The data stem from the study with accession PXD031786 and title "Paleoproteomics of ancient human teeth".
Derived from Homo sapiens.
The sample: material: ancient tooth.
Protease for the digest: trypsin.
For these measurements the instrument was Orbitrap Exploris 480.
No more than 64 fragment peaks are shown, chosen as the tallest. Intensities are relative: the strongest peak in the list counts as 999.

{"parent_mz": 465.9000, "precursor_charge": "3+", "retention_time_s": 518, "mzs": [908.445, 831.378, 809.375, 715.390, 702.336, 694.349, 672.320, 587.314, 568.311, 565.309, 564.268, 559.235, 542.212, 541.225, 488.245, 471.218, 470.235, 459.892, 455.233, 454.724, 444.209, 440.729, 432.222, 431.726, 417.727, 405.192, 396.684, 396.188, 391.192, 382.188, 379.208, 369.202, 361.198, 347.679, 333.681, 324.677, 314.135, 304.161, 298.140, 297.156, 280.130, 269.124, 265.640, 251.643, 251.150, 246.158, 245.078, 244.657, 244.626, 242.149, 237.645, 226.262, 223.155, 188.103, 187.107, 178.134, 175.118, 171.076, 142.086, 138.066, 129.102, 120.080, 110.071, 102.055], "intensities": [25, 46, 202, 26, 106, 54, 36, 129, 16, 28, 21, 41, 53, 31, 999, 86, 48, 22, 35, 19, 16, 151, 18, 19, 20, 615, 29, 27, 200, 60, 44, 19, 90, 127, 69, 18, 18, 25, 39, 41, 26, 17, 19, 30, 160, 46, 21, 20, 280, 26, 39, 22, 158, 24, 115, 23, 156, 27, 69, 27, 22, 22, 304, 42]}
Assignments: 175.118 [y1 +R], 304.161 [y2 +E], 391.192 [y3 +S], 488.245 [y4 +P], 244.626 [y4²⁺], 587.314 [y5 +V], 702.336 [y6 +D], 831.378 [y7 +E], 251.150 [b2 +HI], 379.208 [b3 +Q], 565.309 [b4 +K[Carboxymethyl]], 694.349 [b5 +E], 347.679 [b5²⁺], 809.375 [b6 +D], 405.192 [b6²⁺], 908.445 [b7 +V], 454.724 [b7²⁺], 470.235 [y4-H2O], 471.218 [y4-NH3], 564.268 [y9-H2O²⁺], 361.198 [b3-H2O], 396.188 [b6-H2O²⁺], 223.155 [a2], 459.892 [precursor-H2O³⁺], 242.149 [internal-IQ], 245.078 [internal-ED], 314.135 [internal-PSE], 444.209 [internal-QK[Carboxymethyl]E], 559.235 [internal-QK[Carboxymethyl]ED], 102.055 [imm E], 110.071 [imm H]
Suggested sequence: HIQK[Carboxymethyl]EDVPSER - 75%
Measured neutral mass: 1394.678 Da